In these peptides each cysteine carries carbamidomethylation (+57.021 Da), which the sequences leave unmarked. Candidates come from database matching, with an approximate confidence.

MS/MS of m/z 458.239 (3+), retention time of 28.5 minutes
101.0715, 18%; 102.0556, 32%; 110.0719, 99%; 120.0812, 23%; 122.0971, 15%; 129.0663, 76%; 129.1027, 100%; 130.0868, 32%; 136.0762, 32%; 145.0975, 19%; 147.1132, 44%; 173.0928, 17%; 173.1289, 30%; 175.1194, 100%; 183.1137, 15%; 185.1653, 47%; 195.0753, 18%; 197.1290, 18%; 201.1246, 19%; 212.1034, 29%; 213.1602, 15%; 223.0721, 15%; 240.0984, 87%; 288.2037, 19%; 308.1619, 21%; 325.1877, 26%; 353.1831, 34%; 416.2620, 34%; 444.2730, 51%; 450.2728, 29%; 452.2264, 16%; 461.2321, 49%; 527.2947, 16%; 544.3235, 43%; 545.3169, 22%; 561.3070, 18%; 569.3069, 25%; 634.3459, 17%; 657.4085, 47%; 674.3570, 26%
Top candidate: [Gln->pyro-Glu]-QQIVTADHNVHK
Probability: 85%
Close rivals: QMTEPELQQLR (5%)
Different peptides fit this precursor.
PTMs: cyclisation to pyroglutamate on the N-terminus | Share of listed intensity explained: 39% | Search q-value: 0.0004 | Measured neutral mass: 1371.695 Da | Stretches of unproven order: Q1-Q2, T5-D7, H8-H11
Matched peaks, assuming the first:
101.0715, 18% (Imm-Q); 102.0556, 32% (unassigned); 110.0719, 99% (Imm-H); 120.0812, 23% (unassigned); 122.0971, 15% (unassigned); 129.0663, 76% (unassigned); 129.1027, 100% (y(1)-H2O); 130.0868, 32% (y(1)-NH3); 136.0762, 32% (unassigned); 145.0975, 19% (unassigned); 147.1132, 44% (y(1)); 173.0928, 17% (unassigned); 173.1289, 30% (unassigned); 175.1194, 100% (unassigned); 183.1137, 15% (unassigned); 185.1653, 47% (unassigned); 195.0753, 18% (unassigned); 197.1290, 18% (unassigned); 201.1246, 19% (unassigned); 212.1034, 29% (a(2)); 213.1602, 15% (unassigned); 223.0721, 15% (b(2)-NH3); 240.0984, 87% (b(2)); 288.2037, 19% (unassigned); 308.1619, 21% (unassigned); 325.1877, 26% (a(3)); 353.1831, 34% (b(3)); 416.2620, 34% (unassigned); 444.2730, 51% (unassigned); 450.2728, 29% (unassigned); 452.2264, 16% (unassigned); 461.2321, 49% (y(8)²⁺); 527.2947, 16% (unassigned); 544.3235, 43% (unassigned); 545.3169, 22% (unassigned); 561.3070, 18% (unassigned); 569.3069, 25% (unassigned); 634.3459, 17% (y(5)); 657.4085, 47% (unassigned); 674.3570, 26% (unassigned)

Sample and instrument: The digestion used trypsin. MS/MS on Q Exactive, fragmentation by HCD.